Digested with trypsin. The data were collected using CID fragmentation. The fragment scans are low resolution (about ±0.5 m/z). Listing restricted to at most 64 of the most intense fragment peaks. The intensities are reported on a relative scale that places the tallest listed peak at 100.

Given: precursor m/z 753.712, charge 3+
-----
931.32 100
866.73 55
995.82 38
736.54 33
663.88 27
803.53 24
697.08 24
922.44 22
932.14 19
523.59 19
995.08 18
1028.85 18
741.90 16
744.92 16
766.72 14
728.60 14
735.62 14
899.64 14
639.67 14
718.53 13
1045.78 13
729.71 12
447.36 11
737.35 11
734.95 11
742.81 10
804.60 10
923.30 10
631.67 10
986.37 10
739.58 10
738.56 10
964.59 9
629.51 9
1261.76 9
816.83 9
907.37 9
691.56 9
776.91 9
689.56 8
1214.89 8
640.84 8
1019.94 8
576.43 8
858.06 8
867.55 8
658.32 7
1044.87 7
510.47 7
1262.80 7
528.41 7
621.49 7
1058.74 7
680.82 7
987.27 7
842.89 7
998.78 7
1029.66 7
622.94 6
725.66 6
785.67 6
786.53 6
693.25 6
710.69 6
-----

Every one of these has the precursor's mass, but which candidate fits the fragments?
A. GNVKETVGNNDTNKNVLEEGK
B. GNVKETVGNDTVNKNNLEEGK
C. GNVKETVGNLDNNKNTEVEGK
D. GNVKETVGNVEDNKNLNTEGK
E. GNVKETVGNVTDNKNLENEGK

(E)
Matched b and y fragment ions: 14 for A, 19 for B, 14 for C, 17 for D and 24 for E.

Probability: 0.99
Peaks accounted for: y4 447.36, y5 +E 576.43, y6 +L 689.56, y7 +N 803.53, y9 +NK 1045.78, y9++ 523.59, y11 +TD 1261.76, y11++ 631.67, y14++ +GNV 766.72, y16++ +TV 866.73, y17++ +E 931.32, y18++ +K 995.08, y19++ +V 1044.87, y19+++ 697.08, y20+++ +N 734.95, b5 528.41, b6 +T 629.51, b7 +V 728.60, b8 +G 785.67, b9 +N 899.64, b10 +V 998.78, b12 +TD 1214.89, b16++ 842.89, b17++ +E 907.37, b19++ +NE 1028.85, b5-H2O 510.47, y7 M+1 804.60, y11 M+1 1262.80